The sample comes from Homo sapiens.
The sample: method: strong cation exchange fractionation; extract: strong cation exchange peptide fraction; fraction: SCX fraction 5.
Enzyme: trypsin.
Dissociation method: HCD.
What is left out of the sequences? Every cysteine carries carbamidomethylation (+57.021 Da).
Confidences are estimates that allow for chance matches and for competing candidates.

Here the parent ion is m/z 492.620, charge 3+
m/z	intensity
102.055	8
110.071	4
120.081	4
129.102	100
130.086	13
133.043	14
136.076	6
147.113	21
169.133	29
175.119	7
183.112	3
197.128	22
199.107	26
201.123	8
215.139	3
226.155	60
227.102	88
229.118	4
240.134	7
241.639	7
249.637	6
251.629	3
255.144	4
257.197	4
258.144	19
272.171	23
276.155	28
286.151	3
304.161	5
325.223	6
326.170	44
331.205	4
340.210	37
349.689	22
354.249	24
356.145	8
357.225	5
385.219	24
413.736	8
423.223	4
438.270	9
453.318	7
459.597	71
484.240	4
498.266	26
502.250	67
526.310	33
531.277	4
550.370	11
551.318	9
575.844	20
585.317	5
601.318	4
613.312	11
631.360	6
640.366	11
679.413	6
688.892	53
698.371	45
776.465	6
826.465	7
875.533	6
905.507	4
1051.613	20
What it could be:
1. VPEVPKKPVPEEK | 0.99
Cleavages seen: 10 of 12
Annotation:
102.055	8	Imm-E
110.071	4	?
120.081	4	?
129.102	100	y1-H2O
130.086	13	y1-NH3
133.043	14	?
136.076	6	?
147.113	21	y1
169.133	29	a2
175.119	7	?
183.112	3	?
197.128	22	b2
199.107	26	int PE-CO
201.123	8	int EV-CO
215.139	3	?
226.155	60	int PK
227.102	88	int PE
229.118	4	int EV
240.134	7	?
241.639	7	?
249.637	6	?
251.629	3	y4^2+
255.144	4	?
257.197	4	int KK
258.144	19	y2-H2O
272.171	23	?
276.155	28	y2
286.151	3	?
304.161	5	?
325.223	6	int VPK
326.170	44	b3
331.205	4	?
340.210	37	?
349.689	22	y6^2+
354.249	24	int PKK
356.145	8	int PEE
357.225	5	?
385.219	24	?
413.736	8	y7^2+
423.223	4	int PEVP
438.270	9	b8^2+
453.318	7	int VPKK
459.597	71	y12^3+
484.240	4	y4-H2O
498.266	26	?
502.250	67	y4
526.310	33	y9^2+
531.277	4	?
550.370	11	int PKKPV
551.318	9	int PEVPK
575.844	20	y10^2+
585.317	5	?
601.318	4	y5
613.312	11	?
631.360	6	y11-H2O^2+
640.366	11	y11^2+
679.413	6	int PEVPKK
688.892	53	y12^2+
698.371	45	y6
776.465	6	?
826.465	7	y7
875.533	6	b8
905.507	4	?
1051.613	20	y9